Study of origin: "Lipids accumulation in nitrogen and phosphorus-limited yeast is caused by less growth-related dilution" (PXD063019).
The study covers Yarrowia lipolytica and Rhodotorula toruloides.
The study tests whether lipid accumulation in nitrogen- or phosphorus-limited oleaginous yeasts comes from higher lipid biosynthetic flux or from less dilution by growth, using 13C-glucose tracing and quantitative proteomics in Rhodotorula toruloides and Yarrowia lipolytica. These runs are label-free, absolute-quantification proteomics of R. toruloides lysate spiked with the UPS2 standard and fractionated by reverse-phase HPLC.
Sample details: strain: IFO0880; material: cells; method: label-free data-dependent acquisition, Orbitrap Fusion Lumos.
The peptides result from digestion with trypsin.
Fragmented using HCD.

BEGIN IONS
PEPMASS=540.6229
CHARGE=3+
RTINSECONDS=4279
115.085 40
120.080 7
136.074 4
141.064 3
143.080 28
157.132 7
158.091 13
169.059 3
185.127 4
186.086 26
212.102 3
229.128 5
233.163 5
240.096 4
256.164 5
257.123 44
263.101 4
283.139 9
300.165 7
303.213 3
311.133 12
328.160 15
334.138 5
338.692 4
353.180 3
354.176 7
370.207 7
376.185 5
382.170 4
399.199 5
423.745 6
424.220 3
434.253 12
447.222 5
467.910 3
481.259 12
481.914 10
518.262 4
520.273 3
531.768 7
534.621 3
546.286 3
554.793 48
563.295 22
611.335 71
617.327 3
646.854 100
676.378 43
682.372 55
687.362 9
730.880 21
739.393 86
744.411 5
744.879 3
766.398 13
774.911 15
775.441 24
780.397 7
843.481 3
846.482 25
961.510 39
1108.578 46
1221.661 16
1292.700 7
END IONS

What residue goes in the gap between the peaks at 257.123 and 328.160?
The separation is 71.037, consistent with alanine (A) at residue mass 71.037.

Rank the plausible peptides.
AANAALFDAVIEMRK - 99%

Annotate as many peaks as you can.
115.085 a2; 120.080 immonium F; 143.080 b2; 157.132 int(AL-CO); 158.091 int(AN-CO); 185.127 int(AL); 186.086 int(AN); 229.128 a3; 240.096 b3-NH3; 256.164 int(AAL); 257.123 b3; 263.101 int(FD); 300.165 a4; 303.213 y2; 311.133 b4-NH3; 328.160 b4; 334.138 int(FDA); 338.692 y5²⁺; 370.207 int(NAAL); 376.185 int(LFD); 382.170 b5-NH3; 399.199 b5; 423.745 y7²⁺; 434.253 y3; 447.222 int(ALFD); 481.259 y8²⁺; 534.621 precursor-H2O³⁺; 554.793 y9²⁺; 563.295 y4; 611.335 y10²⁺; 646.854 y11²⁺; 676.378 y5; 682.372 y12²⁺; 730.880 y13-NH3²⁺; 739.393 y13²⁺; 766.398 y14-NH3²⁺; 774.911 y14²⁺; 775.441 y6; 846.482 y7; 961.510 y8; 1108.578 y9; 1221.661 y10; 1292.700 y11

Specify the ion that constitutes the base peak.
m/z 646.854, ion y11²⁺, the last 11 residues (ALFDAVIEMRK), charge 2+.

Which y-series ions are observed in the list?
y2, y3, y4, y5, y6, y7, y8, y9, y10, y11, y12, y13 and y14.

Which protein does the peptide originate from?
Phenazine biosynthesis PhzC/PhzF family protein (FGENESH: predicted gene_5.157, A0A0K3CHR1, Rhodotorula toruloides), residues 215 to 229; the same sequence is also encoded elsewhere (other genes: 1).

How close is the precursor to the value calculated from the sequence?
From the calculated m/z, 540.6240, an error of -2.0 ppm follows.